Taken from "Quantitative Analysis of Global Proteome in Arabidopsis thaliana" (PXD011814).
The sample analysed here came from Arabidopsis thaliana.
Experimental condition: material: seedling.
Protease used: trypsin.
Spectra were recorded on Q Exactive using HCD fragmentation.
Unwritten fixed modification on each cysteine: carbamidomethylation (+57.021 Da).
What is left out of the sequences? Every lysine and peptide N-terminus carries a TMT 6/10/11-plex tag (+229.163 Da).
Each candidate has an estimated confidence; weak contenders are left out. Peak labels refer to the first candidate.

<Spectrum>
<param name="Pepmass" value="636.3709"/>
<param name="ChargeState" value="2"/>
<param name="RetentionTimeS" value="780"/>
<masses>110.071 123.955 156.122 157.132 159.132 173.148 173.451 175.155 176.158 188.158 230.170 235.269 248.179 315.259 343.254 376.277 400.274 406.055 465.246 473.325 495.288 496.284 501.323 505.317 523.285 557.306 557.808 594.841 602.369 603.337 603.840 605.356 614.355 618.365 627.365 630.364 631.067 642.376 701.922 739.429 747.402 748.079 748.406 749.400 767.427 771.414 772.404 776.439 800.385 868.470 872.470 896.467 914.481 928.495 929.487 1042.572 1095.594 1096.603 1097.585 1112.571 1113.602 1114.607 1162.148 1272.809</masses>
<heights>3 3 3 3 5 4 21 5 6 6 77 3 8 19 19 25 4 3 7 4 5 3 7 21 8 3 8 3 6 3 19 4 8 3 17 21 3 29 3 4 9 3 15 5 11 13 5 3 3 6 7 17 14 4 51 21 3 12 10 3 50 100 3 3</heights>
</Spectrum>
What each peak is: y1 +K at 376.277; y2 +E at 505.317; y3 +H at 642.376; y4 +E at 771.414; y5 +T at 872.470; y6 +G at 929.487; y6^2 at 465.246; b1 +I at 343.254; b2 +G at 400.274; b3 +T at 501.323; b4 +E at 630.364; b5 +H at 767.427; b6 +E at 896.467; a1 at 315.259; a3 at 473.325; a4 at 602.369; a5 at 739.429; a6 at 868.470; prec-H2O^2 at 627.365; imm(H) at 110.071; intact tag at 230.170
Sequence: IGTEHEK - 0.99
Elemental formula: C50[13C]8H96N12[15N]2O17
Monoisotopic mass: 1270.7287 Da
Precursor mass error: -1.1 ppm
Share of listed intensity explained: 47%
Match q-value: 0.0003